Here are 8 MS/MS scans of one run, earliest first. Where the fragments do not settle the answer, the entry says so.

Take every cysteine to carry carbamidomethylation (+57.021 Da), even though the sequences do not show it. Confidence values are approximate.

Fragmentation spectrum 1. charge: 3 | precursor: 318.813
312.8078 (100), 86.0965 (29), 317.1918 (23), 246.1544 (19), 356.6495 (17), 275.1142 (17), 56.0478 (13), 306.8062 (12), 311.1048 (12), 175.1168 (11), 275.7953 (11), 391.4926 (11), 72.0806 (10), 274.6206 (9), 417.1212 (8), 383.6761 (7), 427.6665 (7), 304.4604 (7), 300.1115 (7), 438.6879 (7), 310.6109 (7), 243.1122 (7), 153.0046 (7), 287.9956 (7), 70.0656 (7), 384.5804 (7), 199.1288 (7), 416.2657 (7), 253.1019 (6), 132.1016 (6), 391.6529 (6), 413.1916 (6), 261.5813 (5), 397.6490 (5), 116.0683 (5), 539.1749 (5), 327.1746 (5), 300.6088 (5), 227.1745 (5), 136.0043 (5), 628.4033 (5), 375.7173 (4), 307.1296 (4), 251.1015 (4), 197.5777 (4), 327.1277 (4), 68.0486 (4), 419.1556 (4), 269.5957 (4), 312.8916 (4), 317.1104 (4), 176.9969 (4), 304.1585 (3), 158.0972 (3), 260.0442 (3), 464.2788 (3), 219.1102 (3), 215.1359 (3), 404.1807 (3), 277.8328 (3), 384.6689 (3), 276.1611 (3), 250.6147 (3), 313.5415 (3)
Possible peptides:
1. ELLEDAAR, carrying a calcium ion in place of two protons (+37.947 Da) at an undetermined site	0.90
Protein: DNA-binding protein (HFX_0195, I3R126)
Explained peaks: 175.1168 y1 | 246.1544 y2 | 317.1918 y3 | 300.1115 y5++ | 356.6495 y6++ | 413.1916 y7++ | 275.7953 y7+++ | 404.1807 y7-H2O++ | 215.1359 a2 | 312.8078 p-H2O+++ | 227.1745 LL internal | 86.0965 L/I immonium

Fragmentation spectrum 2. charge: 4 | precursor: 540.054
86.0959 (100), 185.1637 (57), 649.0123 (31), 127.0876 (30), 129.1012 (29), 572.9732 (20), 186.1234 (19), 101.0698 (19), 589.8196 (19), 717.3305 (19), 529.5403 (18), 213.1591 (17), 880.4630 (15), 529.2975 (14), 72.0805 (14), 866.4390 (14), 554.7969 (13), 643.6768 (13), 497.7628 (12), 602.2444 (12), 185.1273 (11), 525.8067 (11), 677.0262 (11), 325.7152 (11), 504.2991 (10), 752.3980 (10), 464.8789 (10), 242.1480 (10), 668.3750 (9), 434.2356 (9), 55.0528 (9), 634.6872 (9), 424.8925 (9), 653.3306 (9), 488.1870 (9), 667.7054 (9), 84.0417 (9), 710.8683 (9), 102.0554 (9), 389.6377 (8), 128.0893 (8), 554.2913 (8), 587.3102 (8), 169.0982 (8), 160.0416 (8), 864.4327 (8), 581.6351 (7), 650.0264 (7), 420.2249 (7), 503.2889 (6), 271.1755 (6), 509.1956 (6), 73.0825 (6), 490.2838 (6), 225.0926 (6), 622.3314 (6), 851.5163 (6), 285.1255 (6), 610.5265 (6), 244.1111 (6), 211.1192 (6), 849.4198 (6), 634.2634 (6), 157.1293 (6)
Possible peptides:
1. LVGKPAK(+43.01)NQAIQNPEHTIR	0.75
2. LVGK(+43.01)PAKNQAIQNPEHTIR	0.05
Protein: Chaperone protein DnaK (dnaK, Q9HHB9)
Explained peaks under the best match: 752.3980 y6 | 866.4390 y7 | 497.7628 y8++ | 554.2913 y9++ | 589.8196 y10++ | 710.8683 y12++ | 880.4630 y15++ | 587.3102 y15+++ | 649.0123 y17+++ | 213.1591 b2 | 851.5163 b8 | 490.2838 b9++ | 525.8067 b10++ | 271.1755 y2-NH3 | 186.1234 y3-H2O++ | 849.4198 y7-NH3 | 185.1637 a2 | 169.0982 PA internal | 185.1273 AI internal | 242.1480 IQ internal | 653.3306 PAK(+43.01)NQA internal | 72.0805 V immonium | 86.0959 L/I immonium | 101.0698 Q immonium | 102.0554 E immonium

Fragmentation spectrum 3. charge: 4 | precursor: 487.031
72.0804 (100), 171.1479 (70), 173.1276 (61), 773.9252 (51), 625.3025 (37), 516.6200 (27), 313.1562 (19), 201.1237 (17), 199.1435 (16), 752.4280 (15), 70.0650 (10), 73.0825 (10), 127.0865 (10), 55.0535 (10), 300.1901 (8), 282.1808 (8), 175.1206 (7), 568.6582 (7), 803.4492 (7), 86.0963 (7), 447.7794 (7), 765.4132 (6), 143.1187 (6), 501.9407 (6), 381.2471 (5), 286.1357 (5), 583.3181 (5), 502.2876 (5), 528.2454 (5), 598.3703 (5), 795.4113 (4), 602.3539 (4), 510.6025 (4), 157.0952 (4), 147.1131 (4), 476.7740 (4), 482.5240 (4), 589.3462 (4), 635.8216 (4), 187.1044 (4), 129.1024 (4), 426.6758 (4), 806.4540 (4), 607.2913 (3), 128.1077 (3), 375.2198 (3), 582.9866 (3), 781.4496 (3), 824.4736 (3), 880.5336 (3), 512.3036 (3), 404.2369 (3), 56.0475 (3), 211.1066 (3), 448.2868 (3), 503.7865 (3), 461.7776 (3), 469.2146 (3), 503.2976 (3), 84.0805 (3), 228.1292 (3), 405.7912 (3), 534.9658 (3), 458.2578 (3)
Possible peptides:
1. VVTVPLRDVK(+43.01)AVPSHER	0.85
Cleavages seen: 8 of 16
Protein: Large ribosomal subunit protein eL31 (rpl31R, I3R0V9)
Explained peaks: 175.1206 y1 | 528.2454 y4 | 625.3025 y5 | 313.1562 y5++ | 795.4113 y7 | 773.9252 y13++ | 582.9866 y15+++ | 199.1435 b2 | 300.1901 b3 | 880.5336 b8 | 607.2913 y5-H2O | 765.4132 y13-NH3++ | 282.1808 b3-H2O | 381.2471 b4-H2O | 602.3539 b11-H2O++ | 171.1479 a2 | 482.5240 p-H2O++++ | 173.1276 VT-CO internal | 201.1237 VT internal | 70.0650 P immonium | 72.0804 V immonium | 86.0963 L/I immonium | 73.0825 V immonium M+1 | 583.3181 y15+++ M+1

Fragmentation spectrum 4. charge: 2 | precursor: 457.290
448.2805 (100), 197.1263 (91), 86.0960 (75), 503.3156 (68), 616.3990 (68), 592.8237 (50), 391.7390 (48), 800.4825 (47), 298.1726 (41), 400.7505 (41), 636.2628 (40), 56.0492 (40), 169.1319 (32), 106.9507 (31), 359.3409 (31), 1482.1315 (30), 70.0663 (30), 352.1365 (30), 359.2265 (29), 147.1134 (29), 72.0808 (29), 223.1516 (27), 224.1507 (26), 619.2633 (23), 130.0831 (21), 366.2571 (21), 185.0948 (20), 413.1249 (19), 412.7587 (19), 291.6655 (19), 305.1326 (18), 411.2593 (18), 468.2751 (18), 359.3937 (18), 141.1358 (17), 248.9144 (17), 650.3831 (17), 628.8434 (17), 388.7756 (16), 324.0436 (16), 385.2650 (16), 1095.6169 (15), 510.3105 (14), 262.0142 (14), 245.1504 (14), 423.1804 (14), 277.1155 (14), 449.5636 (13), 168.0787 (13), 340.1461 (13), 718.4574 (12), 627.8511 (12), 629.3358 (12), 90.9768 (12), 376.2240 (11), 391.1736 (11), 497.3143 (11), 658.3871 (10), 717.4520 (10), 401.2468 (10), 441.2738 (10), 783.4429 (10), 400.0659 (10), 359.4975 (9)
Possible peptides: none found

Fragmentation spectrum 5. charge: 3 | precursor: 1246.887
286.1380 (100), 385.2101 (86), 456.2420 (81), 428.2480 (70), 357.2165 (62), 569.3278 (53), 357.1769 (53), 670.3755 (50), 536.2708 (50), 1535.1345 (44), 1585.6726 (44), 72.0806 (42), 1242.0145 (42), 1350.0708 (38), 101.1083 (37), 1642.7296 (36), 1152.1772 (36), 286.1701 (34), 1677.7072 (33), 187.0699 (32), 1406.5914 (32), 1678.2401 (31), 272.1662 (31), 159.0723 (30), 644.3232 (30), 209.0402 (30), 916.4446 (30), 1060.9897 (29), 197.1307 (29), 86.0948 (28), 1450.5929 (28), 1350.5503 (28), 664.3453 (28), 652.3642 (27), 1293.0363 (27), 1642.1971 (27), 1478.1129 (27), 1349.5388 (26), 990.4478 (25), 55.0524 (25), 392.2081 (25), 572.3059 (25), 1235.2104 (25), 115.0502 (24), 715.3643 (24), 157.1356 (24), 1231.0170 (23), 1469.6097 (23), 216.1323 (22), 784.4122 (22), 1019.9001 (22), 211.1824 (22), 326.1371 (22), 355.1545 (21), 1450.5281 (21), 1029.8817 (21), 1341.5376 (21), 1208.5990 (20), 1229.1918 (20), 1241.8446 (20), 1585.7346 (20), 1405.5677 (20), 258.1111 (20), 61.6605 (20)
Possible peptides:
1. GEVVALTNGSLNTPVEVESDDGQGDNEGYSFSGSTGK, carrying a sodium ion in place of a proton (+21.982 Da) at an undetermined site	0.40
Explained peaks: 392.2081 y4 | 536.2708 y6 | 990.4478 y10 | 1405.5677 y14 | 1029.8817 y20++ | 1242.0145 y24++ | 1349.5388 y26++ | 1478.1129 y29++ | 1535.1345 y30++ | 1585.6726 y31++ | 1642.1971 y32++ | 1677.7072 y33++ | 187.0699 b2 | 286.1380 b3 | 385.2101 b4 | 456.2420 b5 | 569.3278 b6 | 670.3755 b7 | 784.4122 b8 | 1469.6097 y29-NH3++ | 652.3642 b7-H2O | 159.0723 a2 | 428.2480 a5 | 72.0806 V immonium | 86.0948 L/I immonium

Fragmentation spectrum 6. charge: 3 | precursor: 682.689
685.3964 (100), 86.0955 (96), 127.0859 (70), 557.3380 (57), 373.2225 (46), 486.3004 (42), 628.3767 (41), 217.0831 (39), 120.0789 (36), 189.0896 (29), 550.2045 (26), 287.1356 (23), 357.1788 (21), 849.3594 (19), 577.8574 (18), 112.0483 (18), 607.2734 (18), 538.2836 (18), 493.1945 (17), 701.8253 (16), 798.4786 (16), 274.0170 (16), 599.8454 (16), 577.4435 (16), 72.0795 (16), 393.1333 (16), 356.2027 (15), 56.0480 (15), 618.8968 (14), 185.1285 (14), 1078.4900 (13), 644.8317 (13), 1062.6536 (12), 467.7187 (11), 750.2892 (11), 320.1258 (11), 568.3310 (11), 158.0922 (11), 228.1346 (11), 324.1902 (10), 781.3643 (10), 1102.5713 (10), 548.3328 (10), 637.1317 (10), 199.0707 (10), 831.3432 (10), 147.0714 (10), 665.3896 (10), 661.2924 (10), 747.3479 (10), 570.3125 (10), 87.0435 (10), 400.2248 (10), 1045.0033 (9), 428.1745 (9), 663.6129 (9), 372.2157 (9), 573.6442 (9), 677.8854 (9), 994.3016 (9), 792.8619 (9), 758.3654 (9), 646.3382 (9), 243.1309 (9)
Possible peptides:
1. SEFEGAEVIDK(+43.01)LGAALPTR	0.90
Cleavages seen: 11 of 18
Protein: Electron transfer flavoprotein (fixC, I3R4M1)
Explained peaks: 373.2225 y3 | 486.3004 y4 | 557.3380 y5 | 628.3767 y6 | 685.3964 y7 | 798.4786 y8 | 217.0831 b2 | 493.1945 b4 | 550.2045 b5 | 750.2892 b7 | 849.3594 b8 | 158.0922 y1-NH3 | 199.0707 b2-H2O | 831.3432 b8-H2O | 189.0896 a2 | 185.1285 AL internal | 287.1356 DK(+43.01) internal | 72.0795 V immonium | 86.0955 L/I immonium | 120.0789 F immonium

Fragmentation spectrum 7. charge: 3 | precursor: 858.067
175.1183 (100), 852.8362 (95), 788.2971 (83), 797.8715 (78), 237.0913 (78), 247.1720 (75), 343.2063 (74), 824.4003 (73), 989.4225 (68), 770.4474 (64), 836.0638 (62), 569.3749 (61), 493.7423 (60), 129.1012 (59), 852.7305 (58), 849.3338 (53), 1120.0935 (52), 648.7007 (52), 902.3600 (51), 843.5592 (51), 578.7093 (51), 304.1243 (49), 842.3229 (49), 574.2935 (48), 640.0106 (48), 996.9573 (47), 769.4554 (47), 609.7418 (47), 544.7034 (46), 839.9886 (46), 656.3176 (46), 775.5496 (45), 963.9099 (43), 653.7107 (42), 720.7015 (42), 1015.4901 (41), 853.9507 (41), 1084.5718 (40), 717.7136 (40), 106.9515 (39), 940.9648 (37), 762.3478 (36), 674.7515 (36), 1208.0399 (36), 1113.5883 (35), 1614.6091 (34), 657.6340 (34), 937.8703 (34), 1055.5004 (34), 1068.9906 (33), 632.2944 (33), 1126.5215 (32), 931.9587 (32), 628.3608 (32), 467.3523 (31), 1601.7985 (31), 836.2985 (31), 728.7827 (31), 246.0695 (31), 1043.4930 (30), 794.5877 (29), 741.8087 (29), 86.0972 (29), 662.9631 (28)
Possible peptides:
1. GYTLEELQDMELDEVAELLPAR plus a calcium ion in place of two protons (+37.947 Da), site not determined	0.40
Explained peaks: 175.1183 y1 | 343.2063 y3 | 569.3749 y5 | 769.4554 y7 | 762.3478 y13++ | 304.1243 b3-H2O | 86.0972 L/I immonium

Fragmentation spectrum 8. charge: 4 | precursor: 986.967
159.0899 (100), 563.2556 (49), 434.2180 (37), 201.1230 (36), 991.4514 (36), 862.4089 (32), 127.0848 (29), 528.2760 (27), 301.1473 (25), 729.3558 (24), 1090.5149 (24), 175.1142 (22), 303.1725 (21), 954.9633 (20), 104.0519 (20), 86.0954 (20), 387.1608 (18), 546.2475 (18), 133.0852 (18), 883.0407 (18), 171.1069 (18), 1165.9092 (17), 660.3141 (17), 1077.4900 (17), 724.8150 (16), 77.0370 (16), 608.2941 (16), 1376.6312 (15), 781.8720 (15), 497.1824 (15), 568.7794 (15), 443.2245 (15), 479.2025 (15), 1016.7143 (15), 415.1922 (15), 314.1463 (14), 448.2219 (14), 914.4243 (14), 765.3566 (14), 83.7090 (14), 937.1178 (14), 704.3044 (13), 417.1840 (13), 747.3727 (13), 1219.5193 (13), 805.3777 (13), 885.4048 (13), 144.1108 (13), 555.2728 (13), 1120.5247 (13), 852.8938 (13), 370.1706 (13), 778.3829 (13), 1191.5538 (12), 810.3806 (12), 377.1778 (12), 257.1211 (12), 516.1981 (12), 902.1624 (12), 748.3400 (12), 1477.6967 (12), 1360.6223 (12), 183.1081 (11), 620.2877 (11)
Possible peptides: unidentified

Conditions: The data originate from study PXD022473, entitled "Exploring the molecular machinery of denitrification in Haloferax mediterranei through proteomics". Source organism: Haloferax mediterranei ATCC 33500. Recorded for this sample: strain: R-4 (ATCC 33500); material: membrane fraction (detergent micelles); genotype: wild type; treatment: anaerobic with 50 mM nitrate (denitrifying); time: 6 days anaerobic incubation; medium: 20% salt water with 0.5% yeast extract; extract: Triton X-100 solubilised membrane proteins; method: reversed-phase peptide LC, positive ESI QTOF, Auto MS/MS. Digested with trypsin. Fragmentation was carried out by CID.